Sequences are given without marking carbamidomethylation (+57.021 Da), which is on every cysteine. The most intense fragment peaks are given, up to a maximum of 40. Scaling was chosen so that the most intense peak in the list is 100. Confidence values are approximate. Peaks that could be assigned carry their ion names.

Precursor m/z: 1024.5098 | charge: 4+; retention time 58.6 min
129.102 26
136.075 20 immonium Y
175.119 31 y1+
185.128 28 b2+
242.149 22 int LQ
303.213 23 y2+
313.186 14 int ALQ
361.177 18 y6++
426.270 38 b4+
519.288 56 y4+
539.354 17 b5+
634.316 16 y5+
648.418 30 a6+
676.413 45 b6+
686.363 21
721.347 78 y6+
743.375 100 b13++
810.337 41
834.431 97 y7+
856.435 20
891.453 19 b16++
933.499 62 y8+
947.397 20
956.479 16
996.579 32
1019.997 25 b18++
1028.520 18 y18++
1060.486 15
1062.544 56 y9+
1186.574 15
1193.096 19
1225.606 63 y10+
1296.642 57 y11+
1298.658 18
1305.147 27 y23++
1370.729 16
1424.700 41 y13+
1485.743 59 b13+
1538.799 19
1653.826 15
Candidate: LALQLHPDRNPDDPQAQEKFQDLGAAYEVLSDSEKR isolated at M+1 [strong, 90%]
Modifications: none | Molecular formula: C177H277N51O61 | Bonds covered: 18 of 35 | Source protein: DnaJ homolog subfamily B member 11 (DNAJB11, Q9UBS4) | Measured neutral mass: 4094.010 Da (M+1 peak) | Order taken from the database: L1-A2, L3-Q4, P7-D13, P14-A16, Q17-E18, K19-L23, G24-A25, S33-E34

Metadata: The sample analysed here came from Homo sapiens. Conditions of this sample: clinical group: histologically normal; time: fetal; material: ovary; extract: basic reversed-phase peptide fractionation; method: basic reversed-phase fractionation, LTQ Orbitrap Elite; fraction: 22. The peptides come from proteins digested with trypsin. Fragmentation = HCD.